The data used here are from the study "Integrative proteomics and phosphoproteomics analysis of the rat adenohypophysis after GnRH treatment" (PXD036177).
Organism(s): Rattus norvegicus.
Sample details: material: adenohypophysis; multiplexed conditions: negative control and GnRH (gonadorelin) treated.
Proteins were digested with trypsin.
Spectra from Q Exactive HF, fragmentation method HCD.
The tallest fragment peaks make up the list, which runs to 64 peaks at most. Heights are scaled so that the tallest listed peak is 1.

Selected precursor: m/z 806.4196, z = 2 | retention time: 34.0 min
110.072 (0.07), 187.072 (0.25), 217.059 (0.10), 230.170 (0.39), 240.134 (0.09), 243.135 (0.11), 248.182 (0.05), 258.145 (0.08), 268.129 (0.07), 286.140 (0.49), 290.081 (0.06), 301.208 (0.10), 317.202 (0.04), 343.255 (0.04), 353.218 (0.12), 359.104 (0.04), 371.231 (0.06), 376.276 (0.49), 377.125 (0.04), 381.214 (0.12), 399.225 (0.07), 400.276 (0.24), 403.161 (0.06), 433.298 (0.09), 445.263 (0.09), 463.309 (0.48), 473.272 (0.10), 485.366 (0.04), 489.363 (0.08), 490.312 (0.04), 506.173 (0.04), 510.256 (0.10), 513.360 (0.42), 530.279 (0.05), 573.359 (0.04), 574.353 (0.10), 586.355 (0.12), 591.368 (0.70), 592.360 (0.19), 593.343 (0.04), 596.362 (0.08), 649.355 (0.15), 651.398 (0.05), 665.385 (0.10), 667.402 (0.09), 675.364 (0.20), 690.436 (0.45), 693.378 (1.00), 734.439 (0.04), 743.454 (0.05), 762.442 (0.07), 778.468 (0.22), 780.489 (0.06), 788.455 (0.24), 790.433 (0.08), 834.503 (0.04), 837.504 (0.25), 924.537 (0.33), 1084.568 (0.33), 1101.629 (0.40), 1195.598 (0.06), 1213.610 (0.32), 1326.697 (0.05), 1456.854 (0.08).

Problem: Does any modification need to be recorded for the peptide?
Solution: Yes, this peptide carries carbamidomethylation on C6 and a TMT 6/10/11-plex tag on K12.

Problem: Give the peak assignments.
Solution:
* 376.276 = y1 +K[+229.1629]
* 463.309 = y2 +S
* 591.368 = y3 +Q
* 690.436 = y4 +V
* 837.504 = y5 +F
* 924.537 = y6 +S
* 1084.568 = y7 +C[+57.0215]
* 1213.610 = y8 +E
* 1326.697 = y9 +I
* 187.072 = b2 +EG
* 286.140 = b3 +V
* 399.225 = b4 +I
* 573.359 = y3-18
* 1195.598 = y8-18
* 268.129 = b3-18
* 381.214 = b4-18
* 510.256 = b5-18
* 258.145 = a3
* 371.231 = a4
* 243.135 = int(IE)
* 290.081 = int(EC[+57.0215])
* 230.170 = intact tag

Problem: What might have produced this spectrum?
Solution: EGVIEC[+57.0215]SFVQSK[+229.1629] - 0.99

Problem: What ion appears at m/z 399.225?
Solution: m/z 399.225: b4, the first 4 residues (EGVI), charge 1+.

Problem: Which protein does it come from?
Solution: Malate dehydrogenase, mitochondrial (Mdh2, P04636), residues 270 to 281; number of other genes with the same peptide: 1.

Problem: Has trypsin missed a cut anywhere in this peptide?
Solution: No.